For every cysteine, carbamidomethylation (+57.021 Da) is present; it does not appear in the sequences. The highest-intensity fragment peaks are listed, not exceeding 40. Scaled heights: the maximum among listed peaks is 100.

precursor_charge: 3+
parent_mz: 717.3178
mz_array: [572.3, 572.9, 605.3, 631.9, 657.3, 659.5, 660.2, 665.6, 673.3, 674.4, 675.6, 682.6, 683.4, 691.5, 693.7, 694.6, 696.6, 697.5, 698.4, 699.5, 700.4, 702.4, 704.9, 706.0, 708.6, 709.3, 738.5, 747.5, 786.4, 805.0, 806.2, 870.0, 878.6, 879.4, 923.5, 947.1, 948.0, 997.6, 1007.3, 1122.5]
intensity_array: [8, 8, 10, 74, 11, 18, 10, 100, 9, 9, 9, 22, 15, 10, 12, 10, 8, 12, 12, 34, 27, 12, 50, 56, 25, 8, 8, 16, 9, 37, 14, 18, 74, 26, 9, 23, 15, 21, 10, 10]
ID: GVTHFDENKDCQNWNTGK
Match probability: 99%
Modified residues: only the fixed ones
Calculated monoisotopic mass: 2148.9283 Da
Precursor error: +1.5 ppm
Matched intensity: 47%
Bonds covered: 10 of 17
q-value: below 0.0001
Protein match: Integrin alpha first immunoglubulin-like domain-containing protein (A0A8W8MEH1)
Residues: 197-214
Species: Magallana gigas
Order not shown by the fragments: G1-V2, N8-K9, C11-N13, W14-N15, T16-K18
Fragment ions:
* 605.3 = y5+
* 1007.3 = y8+
* 1122.5 = y9+
* 747.5 = y12++
* 805.0 = y13++
* 878.6 = y14++
* 947.1 = y15++
* 631.9 = y15+++
* 997.6 = y16++
* 665.6 = y16+++
* 657.3 = b6+
* 786.4 = b7+
* 572.3 = b10++
* 923.5 = b15++

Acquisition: Sampled organism(s): Magallana gigas. Sample conditions: material: gill mitochondria; extract: phosphoprotein-enriched mitochondrial proteins. The digesting enzyme was trypsin. Expect fragment mass errors of up to 0.5 m/z.